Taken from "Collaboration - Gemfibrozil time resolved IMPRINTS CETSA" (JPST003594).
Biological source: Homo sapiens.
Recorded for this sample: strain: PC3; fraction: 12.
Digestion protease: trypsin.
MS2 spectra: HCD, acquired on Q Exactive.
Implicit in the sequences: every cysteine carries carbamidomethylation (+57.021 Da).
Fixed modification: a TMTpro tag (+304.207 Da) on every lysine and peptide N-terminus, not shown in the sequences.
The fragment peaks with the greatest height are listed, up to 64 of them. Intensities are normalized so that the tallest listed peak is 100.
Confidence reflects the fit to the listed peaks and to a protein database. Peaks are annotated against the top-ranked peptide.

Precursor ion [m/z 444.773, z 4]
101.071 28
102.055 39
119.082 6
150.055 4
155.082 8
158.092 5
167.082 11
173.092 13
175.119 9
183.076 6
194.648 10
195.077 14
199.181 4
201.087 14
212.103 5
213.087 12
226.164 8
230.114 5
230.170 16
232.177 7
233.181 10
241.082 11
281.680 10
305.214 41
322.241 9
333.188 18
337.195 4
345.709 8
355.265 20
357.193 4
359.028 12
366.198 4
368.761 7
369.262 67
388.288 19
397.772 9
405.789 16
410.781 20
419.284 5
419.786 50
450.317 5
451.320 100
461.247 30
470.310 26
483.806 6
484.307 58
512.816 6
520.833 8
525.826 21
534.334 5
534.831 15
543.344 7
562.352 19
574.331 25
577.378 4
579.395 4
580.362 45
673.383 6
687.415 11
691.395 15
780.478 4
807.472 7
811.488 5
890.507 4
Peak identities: y1+ +K (451.320), y1++ (226.164), y2+ +E (580.362), b1++ +K (369.262), b2++ +T (419.786), b3++ +E (484.307), b4++ +T (534.831), y2-H2O+ (562.352), y2-H2O++ (281.680), y3-NH3+ (691.395), y3-H2O++ (345.709), y5-NH3++ (461.247), b2-H2O++ (410.781), b4-H2O++ (525.826), TQ-H2O internal (212.103), TQ internal (230.114), immonium Q (101.071), immonium E (102.055), whole tag (305.214)
Proposed peptides: {"KTETQEK": 0.99}
Modified residues: only the fixed ones | Elemental formula: C59[13C]21H137N13[15N]6O24 | Theoretical neutral mass: 1775.0610 Da | Matched intensity: 58% | Backbone bonds with an ion: 6 of 6 | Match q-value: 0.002 | Residues the ladder does not order: none